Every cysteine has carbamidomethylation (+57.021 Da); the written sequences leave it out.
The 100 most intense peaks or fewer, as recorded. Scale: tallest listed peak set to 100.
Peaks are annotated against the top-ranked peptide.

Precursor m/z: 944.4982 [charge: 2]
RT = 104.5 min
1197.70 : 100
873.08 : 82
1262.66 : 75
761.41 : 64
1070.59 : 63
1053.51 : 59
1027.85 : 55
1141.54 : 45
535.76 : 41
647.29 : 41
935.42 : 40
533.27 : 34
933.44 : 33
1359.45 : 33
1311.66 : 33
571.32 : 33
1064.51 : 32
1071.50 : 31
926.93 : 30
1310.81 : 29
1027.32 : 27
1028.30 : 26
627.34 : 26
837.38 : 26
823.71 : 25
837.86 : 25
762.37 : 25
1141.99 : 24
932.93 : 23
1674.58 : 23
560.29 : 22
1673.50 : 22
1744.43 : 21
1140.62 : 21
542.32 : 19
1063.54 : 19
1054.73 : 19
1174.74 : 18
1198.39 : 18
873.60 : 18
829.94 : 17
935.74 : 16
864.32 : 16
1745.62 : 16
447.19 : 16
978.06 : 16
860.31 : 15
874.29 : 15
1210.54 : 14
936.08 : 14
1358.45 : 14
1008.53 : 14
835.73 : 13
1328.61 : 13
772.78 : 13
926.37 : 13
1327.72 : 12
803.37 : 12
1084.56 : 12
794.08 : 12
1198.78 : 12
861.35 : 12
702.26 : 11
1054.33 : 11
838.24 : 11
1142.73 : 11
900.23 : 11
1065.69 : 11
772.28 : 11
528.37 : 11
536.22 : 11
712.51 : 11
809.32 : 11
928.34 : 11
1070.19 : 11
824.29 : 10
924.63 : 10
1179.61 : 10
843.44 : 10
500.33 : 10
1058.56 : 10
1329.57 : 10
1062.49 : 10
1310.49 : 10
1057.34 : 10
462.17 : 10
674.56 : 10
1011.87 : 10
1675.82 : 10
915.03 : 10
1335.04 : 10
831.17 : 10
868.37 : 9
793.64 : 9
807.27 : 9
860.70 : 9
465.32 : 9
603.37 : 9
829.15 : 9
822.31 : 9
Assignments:
mz,ion
1197.70,y11
1053.51,y9
935.42,precursor-H2O 2+
1310.81,y12
560.29,b5-H2O
1140.62,y10
447.19,b4-H2O
1054.33,y9 iso1
772.28,y6
712.51,y13 2+
843.44,y7
465.32,b4
Proposed sequence: TEFSIIGSPLAHEAFLR
Conf.: near certain, 99%
Modifications: none
Elemental formula: C87H134N22O25
Mass error: -3.8 ppm
Intensity explained: 16%
Backbone bonds with an ion: 7 of 16
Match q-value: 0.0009
From protein: Prolycopene isomerase (crtISO, A0A2D2AH26)
Residues: 541-557
Residues the ladder does not order: T1-S4, P9-L10, H12-R17

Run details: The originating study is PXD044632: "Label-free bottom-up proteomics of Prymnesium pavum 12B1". Sample origin: Prymnesium parvum. Sample conditions: strain: 12B1; material: lyophilized cell pellet; extract: tryptic peptides (urea/SDS lysate). Proteolysis: trypsin. Instrument: Orbitrap Fusion, CID. Low-resolution MS/MS; allow 0.5 m/z on fragment masses.